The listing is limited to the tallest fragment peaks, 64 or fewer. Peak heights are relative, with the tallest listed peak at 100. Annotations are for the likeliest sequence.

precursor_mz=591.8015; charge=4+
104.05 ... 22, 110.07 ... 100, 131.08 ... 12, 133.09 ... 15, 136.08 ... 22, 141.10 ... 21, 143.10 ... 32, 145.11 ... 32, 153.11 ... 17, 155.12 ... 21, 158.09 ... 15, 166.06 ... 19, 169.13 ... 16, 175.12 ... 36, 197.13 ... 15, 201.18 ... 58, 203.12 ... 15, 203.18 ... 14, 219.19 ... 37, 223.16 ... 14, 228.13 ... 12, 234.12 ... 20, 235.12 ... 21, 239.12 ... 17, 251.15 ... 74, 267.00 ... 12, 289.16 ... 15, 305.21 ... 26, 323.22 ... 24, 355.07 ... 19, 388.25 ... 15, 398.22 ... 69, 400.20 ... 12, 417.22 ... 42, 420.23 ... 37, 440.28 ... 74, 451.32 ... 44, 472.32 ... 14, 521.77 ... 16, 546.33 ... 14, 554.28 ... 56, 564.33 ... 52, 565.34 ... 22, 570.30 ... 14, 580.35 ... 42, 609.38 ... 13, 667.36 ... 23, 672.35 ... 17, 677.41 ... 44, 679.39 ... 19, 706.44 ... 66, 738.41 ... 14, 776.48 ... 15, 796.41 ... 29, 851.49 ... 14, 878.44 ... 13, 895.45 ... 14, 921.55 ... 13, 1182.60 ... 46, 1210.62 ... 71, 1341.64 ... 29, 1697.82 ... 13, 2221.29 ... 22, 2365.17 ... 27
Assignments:
175.12: y1
289.16: y3
417.22: y4
554.28: y5
667.36: y6
796.41: y7
420.23: b1
895.45: b5
521.77: b6 2+
570.30: b7 2+
1210.62: b8
1341.64: b9
1697.82: b12
158.09: y1-NH3
878.44: b5-NH3
104.05: imm M
110.07: imm H
305.21: whole tag
Top hit: (itraq8)-DGFRDFPAMVQELHQGGR
Chance of being right: 0.99
Mods: an iTRAQ 8-plex tag on the N-terminus
Mass error: +0.9 ppm
Share of listed intensity explained: 32%
Bond coverage: 12 of 17
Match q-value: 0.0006
From protein: Lysosomal alpha-glucosidase (GAA, P10253)
Location: 419-436
Organism: Homo sapiens
Order taken from the database: G2-D5, V10-Q11

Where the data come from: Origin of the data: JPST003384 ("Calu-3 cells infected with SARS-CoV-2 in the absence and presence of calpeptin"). The sample analysed here came from Homo sapiens. Digest: trypsin. Instrument: TripleTOF 5600.